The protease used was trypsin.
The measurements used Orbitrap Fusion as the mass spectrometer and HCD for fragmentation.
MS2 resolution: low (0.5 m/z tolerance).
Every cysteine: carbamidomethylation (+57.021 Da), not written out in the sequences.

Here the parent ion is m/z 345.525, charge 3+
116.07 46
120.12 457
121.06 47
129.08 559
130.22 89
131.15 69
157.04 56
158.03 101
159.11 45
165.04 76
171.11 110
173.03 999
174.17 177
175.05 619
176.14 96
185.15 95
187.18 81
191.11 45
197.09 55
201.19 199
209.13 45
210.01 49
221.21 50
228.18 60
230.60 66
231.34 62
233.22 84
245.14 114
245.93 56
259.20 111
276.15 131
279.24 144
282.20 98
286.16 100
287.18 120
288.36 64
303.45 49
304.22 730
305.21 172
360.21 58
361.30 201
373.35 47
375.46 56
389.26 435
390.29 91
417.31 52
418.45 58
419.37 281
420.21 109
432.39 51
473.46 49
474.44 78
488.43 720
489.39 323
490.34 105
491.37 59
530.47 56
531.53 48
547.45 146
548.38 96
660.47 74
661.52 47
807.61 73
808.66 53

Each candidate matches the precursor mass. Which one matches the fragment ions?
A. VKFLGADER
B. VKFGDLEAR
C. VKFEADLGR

A (VKFLGADER). Count of matched b and y ions: 13 for A, 10 for B and 9 for C.

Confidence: very high, 99%
Fragment assignments: imm F = 120.12; y1 = 175.05; b2 = 228.18; b4++ = 245.14; y2-H2O = 286.16; y2-NH3 = 287.18; y2 = 304.22; b3 = 375.46; y3 = 419.37; y3 isotope = 420.21; b4 = 488.43; b4 isotope = 489.39; y5 = 547.45; y6 = 660.47; y7 = 807.61